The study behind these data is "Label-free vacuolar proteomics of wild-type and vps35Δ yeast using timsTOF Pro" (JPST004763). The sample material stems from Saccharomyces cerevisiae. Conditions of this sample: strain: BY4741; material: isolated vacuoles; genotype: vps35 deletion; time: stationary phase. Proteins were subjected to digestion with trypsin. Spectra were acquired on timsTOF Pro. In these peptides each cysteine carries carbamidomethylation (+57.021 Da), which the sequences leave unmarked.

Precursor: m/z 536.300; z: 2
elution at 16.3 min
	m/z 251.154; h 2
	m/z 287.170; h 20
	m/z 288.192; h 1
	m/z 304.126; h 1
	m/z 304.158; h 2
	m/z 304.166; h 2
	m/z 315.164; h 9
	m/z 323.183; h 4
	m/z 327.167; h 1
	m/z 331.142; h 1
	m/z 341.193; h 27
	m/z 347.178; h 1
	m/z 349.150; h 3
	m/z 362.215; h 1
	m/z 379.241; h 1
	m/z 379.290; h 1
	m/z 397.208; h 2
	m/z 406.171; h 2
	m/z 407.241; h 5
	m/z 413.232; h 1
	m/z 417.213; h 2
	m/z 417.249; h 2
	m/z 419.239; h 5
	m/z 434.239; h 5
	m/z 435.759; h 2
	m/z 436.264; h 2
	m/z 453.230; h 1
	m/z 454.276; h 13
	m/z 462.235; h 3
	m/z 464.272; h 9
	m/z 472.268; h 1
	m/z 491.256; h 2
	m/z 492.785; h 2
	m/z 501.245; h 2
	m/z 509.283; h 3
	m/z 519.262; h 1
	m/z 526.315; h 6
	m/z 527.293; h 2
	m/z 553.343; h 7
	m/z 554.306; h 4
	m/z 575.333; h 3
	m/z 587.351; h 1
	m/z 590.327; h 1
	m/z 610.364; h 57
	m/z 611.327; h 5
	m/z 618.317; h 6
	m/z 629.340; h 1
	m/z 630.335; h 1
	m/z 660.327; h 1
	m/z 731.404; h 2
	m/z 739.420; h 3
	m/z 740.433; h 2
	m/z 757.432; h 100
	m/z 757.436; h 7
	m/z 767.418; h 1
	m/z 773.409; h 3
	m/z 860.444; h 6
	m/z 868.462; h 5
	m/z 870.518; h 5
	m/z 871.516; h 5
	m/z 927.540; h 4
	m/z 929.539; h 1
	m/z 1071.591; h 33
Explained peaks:
m/z 610.364: y(6)
m/z 1071.591: prec
m/z 341.193: y(3)
m/z 287.170: a(4)
m/z 454.276: y(4)
m/z 464.272: y(9)^2
m/z 315.164: b(4)
m/z 553.343: y(5)
m/z 757.436: y(7)
m/z 618.317: b(7)
m/z 407.241: int(GVLH)
m/z 871.516: y(8) M+1
m/z 434.239: a(5)
m/z 868.462: b(9)
m/z 870.518: y(8)
m/z 323.183: y(3)-H2O
m/z 927.540: y(9)
m/z 462.235: b(5)
m/z 527.293: prec-H2O^2
m/z 501.245: b(6)-H2O
m/z 492.785: y(10)^2
m/z 436.264: y(4)-H2O
m/z 731.404: b(8)
m/z 304.166: int(FGV)
m/z 417.249: int(IFGV)
m/z 491.256: a(6)
m/z 435.759: y(8)^2
m/z 590.327: a(7)
m/z 519.262: b(6)
Peptide matches:
1. SGGIFGVLHGK (prob. 0.99)
Mods: none
Molecular formula: C49H78N14O13
Matched intensity: 58%
Species: Saccharomyces cerevisiae
Stretches of unproven order: G10-K11